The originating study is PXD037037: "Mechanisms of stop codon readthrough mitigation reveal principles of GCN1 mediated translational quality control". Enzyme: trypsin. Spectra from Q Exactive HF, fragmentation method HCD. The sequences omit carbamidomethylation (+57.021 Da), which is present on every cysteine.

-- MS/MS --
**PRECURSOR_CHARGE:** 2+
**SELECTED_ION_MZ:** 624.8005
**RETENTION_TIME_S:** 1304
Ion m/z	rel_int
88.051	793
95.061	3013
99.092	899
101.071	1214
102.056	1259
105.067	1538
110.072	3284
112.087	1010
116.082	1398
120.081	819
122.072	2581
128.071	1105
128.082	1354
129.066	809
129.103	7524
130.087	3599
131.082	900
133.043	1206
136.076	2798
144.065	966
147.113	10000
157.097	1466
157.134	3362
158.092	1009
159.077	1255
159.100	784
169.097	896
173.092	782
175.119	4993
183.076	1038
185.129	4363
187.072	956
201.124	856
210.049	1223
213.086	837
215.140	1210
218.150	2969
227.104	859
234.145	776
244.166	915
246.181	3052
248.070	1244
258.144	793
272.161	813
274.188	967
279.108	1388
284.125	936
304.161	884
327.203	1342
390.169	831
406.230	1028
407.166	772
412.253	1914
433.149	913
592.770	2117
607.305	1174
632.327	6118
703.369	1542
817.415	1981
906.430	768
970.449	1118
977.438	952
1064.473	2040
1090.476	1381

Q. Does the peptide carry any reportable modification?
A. Negative.

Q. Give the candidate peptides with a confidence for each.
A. IASCNAPESTAK (confidence 99%)

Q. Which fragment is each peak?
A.
* 102.056 = imm. E
* 129.103 = y1-H2O
* 130.087 = y1-NH3
* 133.043 = imm. C(cam)
* 147.113 = y1
* 157.134 = a2
* 185.129 = b2
* 201.124 = y2-NH3
* 218.150 = y2
* 244.166 = a3
* 272.161 = b3
* 406.230 = y4
* 433.149 = int. ASCN
* 632.327 = y6
* 703.369 = y7
* 817.415 = y8
* 977.438 = y9
* 1064.473 = y10

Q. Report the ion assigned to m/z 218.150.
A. What appears at m/z 218.150 is y2, namely the last 2 residues (AK), charge 1+.

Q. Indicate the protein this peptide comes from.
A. Tyrosine-protein phosphatase vhp-1 (vhp-1, Q10038, Caenorhabditis elegans), residues 103 to 114.